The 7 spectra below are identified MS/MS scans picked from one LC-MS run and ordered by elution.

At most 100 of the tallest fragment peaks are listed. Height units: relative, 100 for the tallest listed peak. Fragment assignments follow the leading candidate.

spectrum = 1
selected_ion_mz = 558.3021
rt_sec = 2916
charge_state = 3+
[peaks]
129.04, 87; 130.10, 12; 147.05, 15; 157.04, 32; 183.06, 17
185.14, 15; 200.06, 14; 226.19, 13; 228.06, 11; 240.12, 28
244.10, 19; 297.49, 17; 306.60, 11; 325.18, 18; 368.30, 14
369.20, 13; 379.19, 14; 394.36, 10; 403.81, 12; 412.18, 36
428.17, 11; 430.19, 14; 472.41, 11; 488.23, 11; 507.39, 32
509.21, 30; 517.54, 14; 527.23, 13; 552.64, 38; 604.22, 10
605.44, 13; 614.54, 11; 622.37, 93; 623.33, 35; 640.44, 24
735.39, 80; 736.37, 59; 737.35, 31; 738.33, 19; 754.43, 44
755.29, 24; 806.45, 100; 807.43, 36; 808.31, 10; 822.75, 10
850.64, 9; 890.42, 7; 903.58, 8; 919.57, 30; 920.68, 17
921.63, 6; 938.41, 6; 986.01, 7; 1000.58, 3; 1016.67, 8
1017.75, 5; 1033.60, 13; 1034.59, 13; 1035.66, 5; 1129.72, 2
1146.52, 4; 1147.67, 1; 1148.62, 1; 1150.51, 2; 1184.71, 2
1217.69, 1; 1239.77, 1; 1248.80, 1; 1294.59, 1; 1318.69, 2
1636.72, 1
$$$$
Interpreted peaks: {"y1": 147.05, "b2-H2O": 240.12, "y6^2": 368.30, "y3": 379.19, "y7^2": 403.81, "b4-H2O": 412.18, "b4": 430.19, "y4": 507.39, "y9^2 or b10-H2O^2": 517.54, "b5": 527.23, "precursor-H2O^3": 552.64, "y5": 622.37, "y5 13C": 623.33, "b6": 640.44, "y6": 735.39, "b7": 754.43, "b7 13C": 755.29, "y7": 806.45, "y7 13C": 807.43, "y8": 919.57, "y8 13C": 920.68, "b9": 938.41, "y9-NH3": 1016.67, "y9-NH3 13C": 1017.75, "y9": 1033.60, "b10-NH3": 1034.59, "b10-NH3 13C": 1035.66, "y10": 1146.52, "y10 13C": 1147.67}
Call: EKGDPLNIAIDKMTK [confident, 99%]
Modifications: none; Intensity explained: 57%

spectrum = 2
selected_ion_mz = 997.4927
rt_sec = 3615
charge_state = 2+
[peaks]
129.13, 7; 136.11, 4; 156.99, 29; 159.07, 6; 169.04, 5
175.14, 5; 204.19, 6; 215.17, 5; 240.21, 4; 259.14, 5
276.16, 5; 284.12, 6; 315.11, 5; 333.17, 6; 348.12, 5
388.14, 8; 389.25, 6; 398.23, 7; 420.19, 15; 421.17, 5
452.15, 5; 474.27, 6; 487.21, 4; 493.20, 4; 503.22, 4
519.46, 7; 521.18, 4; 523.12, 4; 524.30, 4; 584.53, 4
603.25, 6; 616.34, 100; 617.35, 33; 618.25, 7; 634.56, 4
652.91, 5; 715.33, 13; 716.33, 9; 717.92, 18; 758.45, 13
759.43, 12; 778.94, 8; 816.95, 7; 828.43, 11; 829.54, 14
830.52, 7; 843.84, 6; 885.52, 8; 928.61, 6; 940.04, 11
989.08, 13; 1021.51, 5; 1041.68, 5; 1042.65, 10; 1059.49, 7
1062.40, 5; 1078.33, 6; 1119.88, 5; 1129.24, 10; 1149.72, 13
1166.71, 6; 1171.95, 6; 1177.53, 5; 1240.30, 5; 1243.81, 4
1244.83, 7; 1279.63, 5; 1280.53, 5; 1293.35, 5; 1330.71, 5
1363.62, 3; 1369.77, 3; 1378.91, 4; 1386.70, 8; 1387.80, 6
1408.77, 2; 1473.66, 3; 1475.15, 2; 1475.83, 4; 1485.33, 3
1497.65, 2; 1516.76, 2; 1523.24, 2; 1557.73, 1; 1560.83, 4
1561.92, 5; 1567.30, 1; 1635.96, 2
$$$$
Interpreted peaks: {"y1-H2O": 129.13, "y3": 420.19, "y3 13C": 421.17, "a6": 493.20, "b6-H2O": 503.22, "b6": 521.18, "y5": 616.34, "y5 13C": 617.35, "y6": 715.33, "y7": 828.43, "y9": 1041.68, "b14": 1279.63, "b14 13C": 1280.53, "y13-NH3": 1369.77, "y13": 1386.70, "y13 13C": 1387.80, "y14": 1473.66, "b17-NH3": 1557.73, "y15": 1560.83}
Call: SASSTSSGSNSNVLVPVSWK [confident, 99%]
Modifications: none; Intensity explained: 35%

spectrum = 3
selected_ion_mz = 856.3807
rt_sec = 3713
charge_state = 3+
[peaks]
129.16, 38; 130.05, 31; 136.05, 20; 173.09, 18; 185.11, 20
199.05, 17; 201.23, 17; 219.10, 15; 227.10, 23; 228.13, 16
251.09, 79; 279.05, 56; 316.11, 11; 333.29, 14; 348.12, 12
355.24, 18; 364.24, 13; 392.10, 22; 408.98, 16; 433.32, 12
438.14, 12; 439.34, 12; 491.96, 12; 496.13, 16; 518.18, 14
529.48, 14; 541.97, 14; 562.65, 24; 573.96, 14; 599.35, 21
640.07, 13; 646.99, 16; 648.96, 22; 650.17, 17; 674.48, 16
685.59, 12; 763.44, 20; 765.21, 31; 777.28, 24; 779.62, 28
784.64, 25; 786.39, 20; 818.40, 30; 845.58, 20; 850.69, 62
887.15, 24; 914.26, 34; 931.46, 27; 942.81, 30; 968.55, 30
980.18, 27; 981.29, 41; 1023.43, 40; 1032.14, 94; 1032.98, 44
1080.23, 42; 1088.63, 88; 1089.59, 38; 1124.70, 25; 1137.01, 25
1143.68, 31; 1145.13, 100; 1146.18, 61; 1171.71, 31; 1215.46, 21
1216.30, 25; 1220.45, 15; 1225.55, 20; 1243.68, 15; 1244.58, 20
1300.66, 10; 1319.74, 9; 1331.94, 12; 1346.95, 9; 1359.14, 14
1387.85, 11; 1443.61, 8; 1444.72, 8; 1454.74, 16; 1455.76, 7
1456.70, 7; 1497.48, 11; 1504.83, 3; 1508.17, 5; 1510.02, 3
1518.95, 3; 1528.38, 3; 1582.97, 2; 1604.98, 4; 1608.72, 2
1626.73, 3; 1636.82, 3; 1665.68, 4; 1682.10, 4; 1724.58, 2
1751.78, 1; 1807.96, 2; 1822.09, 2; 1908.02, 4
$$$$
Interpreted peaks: {"y1-H2O": 129.16, "immonium Y": 136.05, "a2": 251.09, "b2": 279.05, "y5^2": 316.11, "y3": 348.12, "a3": 364.24, "b3": 392.10, "y11^2": 648.96, "y13^2": 784.64, "y20^3": 818.40, "precursor-H2O^3": 850.69, "y17^2": 1032.14, "y18^2": 1088.63, "y9": 1124.70, "y19^2": 1145.13, "b12": 1443.61, "b12 13C": 1444.72, "a14": 1665.68}
Call: DYLLCDYNRDGDSYRSPWSNK [confident, 99%]
Modifications: none; Intensity explained: 34%

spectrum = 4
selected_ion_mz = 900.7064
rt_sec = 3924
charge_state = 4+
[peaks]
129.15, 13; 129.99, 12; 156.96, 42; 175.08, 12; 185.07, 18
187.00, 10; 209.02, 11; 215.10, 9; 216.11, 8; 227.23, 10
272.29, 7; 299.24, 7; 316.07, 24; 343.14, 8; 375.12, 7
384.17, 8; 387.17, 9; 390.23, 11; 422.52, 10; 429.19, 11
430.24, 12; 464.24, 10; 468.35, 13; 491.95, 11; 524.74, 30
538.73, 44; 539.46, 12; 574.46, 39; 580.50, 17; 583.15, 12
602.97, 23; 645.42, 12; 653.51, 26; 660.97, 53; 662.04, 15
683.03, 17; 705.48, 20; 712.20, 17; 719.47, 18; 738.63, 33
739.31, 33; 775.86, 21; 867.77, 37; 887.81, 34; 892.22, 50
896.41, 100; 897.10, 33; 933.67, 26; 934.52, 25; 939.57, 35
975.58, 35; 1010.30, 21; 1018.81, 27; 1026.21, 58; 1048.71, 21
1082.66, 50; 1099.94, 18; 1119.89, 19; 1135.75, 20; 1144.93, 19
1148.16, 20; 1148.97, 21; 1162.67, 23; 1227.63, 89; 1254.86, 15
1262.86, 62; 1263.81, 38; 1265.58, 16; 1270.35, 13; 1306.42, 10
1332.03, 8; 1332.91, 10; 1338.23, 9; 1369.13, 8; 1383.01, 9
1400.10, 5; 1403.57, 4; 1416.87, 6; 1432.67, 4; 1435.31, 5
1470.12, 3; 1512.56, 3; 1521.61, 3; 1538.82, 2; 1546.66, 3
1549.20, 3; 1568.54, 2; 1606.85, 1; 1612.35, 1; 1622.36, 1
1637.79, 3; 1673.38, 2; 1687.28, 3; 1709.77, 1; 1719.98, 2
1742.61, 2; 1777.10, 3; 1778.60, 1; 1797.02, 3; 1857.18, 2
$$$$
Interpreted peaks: {"y1": 175.08, "b2-H2O": 209.02, "b2": 227.23, "y3-H2O": 384.17, "b9^2": 538.73, "b10^2": 574.46, "b11^2": 602.97, "b12^2": 653.51, "y10^2": 660.97, "b14^2": 775.86, "y23^3": 887.81, "precursor-H2O^4": 896.41, "b8": 939.57, "y16^2": 975.58, "b19-H2O^2": 1010.30, "y17^2": 1026.21, "y18^2": 1082.66, "y19^2": 1148.16, "y22^2": 1262.86, "y12-NH3": 1546.66, "y29^2": 1687.28}
Call: IIRQEEGLHAGTMLTTLTAQDPDRYMQQNIR [probable, 90%]
Modifications: none; Intensity explained: 38%

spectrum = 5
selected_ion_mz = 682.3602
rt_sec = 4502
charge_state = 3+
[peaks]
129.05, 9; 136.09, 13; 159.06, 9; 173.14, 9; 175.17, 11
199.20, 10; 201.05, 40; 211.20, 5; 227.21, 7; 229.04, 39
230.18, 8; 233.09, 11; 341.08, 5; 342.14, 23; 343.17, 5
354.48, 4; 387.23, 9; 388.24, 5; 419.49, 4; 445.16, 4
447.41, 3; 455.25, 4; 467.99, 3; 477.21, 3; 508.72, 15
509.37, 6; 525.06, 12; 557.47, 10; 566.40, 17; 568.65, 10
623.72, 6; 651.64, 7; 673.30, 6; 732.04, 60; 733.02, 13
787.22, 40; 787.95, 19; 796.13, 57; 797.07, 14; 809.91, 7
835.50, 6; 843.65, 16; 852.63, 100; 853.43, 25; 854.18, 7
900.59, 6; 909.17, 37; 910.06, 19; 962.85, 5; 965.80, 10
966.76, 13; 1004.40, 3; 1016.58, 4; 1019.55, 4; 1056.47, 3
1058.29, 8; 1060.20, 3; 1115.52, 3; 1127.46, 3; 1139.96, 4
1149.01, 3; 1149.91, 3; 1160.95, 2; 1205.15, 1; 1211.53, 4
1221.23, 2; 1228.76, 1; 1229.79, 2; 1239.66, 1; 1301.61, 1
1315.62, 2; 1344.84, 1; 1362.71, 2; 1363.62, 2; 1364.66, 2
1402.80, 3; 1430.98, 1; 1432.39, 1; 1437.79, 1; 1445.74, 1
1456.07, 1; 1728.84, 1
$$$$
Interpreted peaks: {"y1": 175.17, "a2": 201.05, "b2-H2O": 211.20, "b2": 229.04, "b3": 342.14, "y6^2": 387.23, "b4": 455.25, "y8^2": 508.72, "y13-H2O^3": 525.06, "y4": 557.47, "y9^2 or b5-NH3": 566.40, "y14^3": 568.65, "y10^2": 623.72, "y12^2": 732.04, "y13^2": 796.13, "y14-H2O^2": 843.65, "y14^2": 852.63, "y15^2": 909.17, "y16^2": 965.80, "y8": 1016.58}
Call: DLILQCLDDKDESIRLR [confident, 99%]
Modifications: none; Intensity explained: 56%

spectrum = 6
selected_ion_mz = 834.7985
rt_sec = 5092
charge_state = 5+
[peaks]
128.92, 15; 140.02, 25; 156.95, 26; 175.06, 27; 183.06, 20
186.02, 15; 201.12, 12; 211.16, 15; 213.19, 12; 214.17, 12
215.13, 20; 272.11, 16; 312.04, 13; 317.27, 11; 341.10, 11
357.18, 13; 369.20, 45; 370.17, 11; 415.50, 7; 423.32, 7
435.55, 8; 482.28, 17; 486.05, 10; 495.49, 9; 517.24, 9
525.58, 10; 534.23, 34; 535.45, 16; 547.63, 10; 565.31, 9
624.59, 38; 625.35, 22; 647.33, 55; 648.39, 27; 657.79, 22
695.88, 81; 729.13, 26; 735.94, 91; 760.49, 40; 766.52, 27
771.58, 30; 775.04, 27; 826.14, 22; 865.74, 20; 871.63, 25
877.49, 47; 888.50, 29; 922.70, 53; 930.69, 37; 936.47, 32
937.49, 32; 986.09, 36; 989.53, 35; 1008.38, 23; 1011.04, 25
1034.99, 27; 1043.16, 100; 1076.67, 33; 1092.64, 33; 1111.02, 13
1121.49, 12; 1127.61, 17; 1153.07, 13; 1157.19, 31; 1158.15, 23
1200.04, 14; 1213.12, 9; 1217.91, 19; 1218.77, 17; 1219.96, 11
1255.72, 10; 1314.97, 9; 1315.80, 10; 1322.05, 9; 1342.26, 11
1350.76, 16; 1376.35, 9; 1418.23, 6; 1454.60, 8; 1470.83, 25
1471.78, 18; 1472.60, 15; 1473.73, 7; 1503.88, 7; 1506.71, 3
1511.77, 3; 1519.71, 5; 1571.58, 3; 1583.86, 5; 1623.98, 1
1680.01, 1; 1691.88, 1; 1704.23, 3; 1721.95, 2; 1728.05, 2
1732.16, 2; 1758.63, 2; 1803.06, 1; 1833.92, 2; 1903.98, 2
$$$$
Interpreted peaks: {"y1": 175.06, "y8^2": 495.49, "y4-NH3": 517.24, "y4": 534.23, "y5": 647.33, "y5 13C": 648.39, "b18^3": 695.88, "y13^2": 735.94, "y6": 760.49, "y14^2": 771.58, "b23^3": 877.49, "y7": 888.50, "b16^2": 936.47, "b17^2": 986.09, "y8": 989.53, "b18^2": 1043.16, "b19^2": 1092.64, "b20^2": 1157.19, "b33^3": 1213.12, "b23^2": 1314.97, "b24^2": 1350.76, "y13": 1470.83, "y13 13C": 1471.78, "y28-NH3^2": 1506.71, "b12": 1511.77, "y29^2": 1571.58}
Call: NHEEEM[+15.9949]KDLRNVSTGDVNVEMNAAPGVDLTQLLNNMR [probable, 90%]
Modifications: oxidation on M6; Intensity explained: 43%

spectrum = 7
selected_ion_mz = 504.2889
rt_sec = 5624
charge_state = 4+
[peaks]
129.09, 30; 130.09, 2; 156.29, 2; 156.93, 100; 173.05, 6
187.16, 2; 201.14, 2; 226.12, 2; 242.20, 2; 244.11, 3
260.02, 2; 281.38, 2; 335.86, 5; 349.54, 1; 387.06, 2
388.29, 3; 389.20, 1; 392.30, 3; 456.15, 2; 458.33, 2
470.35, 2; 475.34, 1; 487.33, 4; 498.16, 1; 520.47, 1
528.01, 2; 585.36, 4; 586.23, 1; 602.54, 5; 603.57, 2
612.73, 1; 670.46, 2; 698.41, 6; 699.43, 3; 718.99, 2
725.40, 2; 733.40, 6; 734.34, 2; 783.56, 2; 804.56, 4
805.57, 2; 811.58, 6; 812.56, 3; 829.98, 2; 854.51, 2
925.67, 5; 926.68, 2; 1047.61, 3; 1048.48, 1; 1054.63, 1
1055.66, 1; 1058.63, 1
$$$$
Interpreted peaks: {"a2 or y1-H2O": 129.09, "b2": 156.93, "y2-H2O": 242.20, "b3": 244.11, "y3": 388.29, "y4": 487.33, "y6": 733.40, "y6 13C": 734.34, "y7": 804.56, "y7 13C": 805.57, "b8": 854.51, "b17-H2O^2": 925.67, "y9": 1047.61, "y9 13C": 1048.48}
Call: GVSILRDLINEAMDVKLK [confident, 99%]
Modifications: none; Intensity explained: 66%

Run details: Material from Mus musculus was analysed. Experimental condition: strain: Swiss; material: brain synaptic membrane fraction; time: postnatal day 15. The sample was digested using trypsin. Fragmentation by HCD; spectra measured on Orbitrap Fusion. Fragments were measured at unit resolution, so match them within 0.5 m/z.